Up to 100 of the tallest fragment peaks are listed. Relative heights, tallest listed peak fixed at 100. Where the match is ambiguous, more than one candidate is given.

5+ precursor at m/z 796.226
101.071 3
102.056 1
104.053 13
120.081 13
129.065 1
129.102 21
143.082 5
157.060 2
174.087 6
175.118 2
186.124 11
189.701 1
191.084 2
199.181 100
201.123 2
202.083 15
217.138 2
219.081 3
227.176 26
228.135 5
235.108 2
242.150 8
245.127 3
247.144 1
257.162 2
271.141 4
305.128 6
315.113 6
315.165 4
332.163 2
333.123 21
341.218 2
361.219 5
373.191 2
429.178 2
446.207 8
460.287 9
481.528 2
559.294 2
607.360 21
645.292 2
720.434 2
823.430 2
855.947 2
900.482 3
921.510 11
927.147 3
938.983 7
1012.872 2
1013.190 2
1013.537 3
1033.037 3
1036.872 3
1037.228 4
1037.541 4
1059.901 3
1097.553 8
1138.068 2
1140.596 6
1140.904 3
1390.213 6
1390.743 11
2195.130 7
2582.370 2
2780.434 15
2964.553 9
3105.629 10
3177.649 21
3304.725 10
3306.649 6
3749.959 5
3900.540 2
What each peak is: y1 +R = 175.118; y3 +VS = 361.219; y4 +V = 460.287; y5 +F = 607.360; y6 +I = 720.434; y8 +SN = 921.510; y18^2 = 1033.037; y19^2 +E = 1097.553; y24^2 = 1390.213; y24^3 = 927.147; y26 +GK = 2964.553; y29 +AAA = 3177.649; y29^3 = 1059.901; b2 +II = 227.176; b3 +N = 341.218; b5 +SM = 559.294; b10 = 1013.537; y2-NH3 = 245.127; a2 = 199.181; internal-AG = 129.065; internal-AA = 143.082; internal-NS-CO = 174.087; internal-GK = 186.124; internal-SM-CO = 191.084; internal-NS = 202.083; internal-SM = 219.081; internal-IN = 228.135; internal-LQ = 242.150; internal-FV = 247.144; internal-AGK = 257.162; internal-QAA = 271.141; internal-NSM-H2O = 315.113; internal-INS = 315.165; internal-SML = 332.163; internal-NSM = 333.123; internal-MLQ = 373.191; internal-INSM = 446.207; Imm-Q = 101.071; Imm-E = 102.056; Imm-M = 104.053; Imm-F = 120.081
Best hit: IINSMLQAAAGKPVNFKEMAETLRDVIDSNIFVVSR [0.90]
Chemical formula: C175H290N48O53S2 | Intensity explained: 72% | Backbone bonds with an ion: 14 of 35 | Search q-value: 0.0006 | Measured neutral mass: 3976.094 Da

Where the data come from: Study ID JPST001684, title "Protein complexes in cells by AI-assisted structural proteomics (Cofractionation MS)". The sample is from Bacillus subtilis subsp. subtilis str. 168. The study maps protein–protein interactions in Bacillus subtilis by combining in-cell crosslinking MS, co-fractionation MS and AlphaFold-Multimer structure prediction. In this co-fractionation dataset, lysates of cells crosslinked in vivo with DSSO and of untreated cells (three replicates each) were separated by size exclusion chromatography and fractions analysed by label-free LC-MS/MS to compare co-elution profiles. Sample details: strain: 168. Proteins were subjected to digestion with trypsin. Data were collected on Q Exactive.